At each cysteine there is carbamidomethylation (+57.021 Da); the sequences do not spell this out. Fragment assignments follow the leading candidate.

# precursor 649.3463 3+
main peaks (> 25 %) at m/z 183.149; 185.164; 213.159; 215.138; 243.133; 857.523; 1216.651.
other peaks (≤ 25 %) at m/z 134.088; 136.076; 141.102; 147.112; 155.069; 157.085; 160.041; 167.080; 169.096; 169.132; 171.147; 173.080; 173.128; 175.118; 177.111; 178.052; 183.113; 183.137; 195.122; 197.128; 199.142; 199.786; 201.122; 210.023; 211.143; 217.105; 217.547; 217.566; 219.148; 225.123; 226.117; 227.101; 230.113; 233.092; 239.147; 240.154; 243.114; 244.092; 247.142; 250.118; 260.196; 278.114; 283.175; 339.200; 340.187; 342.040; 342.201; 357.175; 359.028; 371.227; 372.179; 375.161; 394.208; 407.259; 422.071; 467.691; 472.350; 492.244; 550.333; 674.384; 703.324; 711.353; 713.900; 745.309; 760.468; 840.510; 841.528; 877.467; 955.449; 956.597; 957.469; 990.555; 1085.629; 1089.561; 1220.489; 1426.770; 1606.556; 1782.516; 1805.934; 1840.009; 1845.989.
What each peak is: y1 147.112 | y2 260.196 | y4 472.350 | y8 877.467 | y9 990.555 | y11 1216.651 | y13++ 713.900 | b2 243.133 | b3 357.175 | b2-H2O 225.123 | a2 215.138 | int(IPE) 340.187 | imm(Y) 136.076
Leading candidate: LENYPIPELGPNDVLLK with a sodium ion in place of a proton (+21.982 Da) (unlocalised) [90%]
Observed mass: 1945.017 Da

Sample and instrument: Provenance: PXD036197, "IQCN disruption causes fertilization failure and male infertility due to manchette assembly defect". In terms of species, the sample is from Mus musculus. Conditions of this sample: strain: C57BL/6J; material: testis; time: 8 weeks of age; extract: calmodulin immunoprecipitation eluate. Peptides were generated by digestion with trypsin. Measurements were performed with Q Exactive HF as the instrument. The peak lists were processed by MaxQuant, which moves fragments of known charge to their 1+ m/z.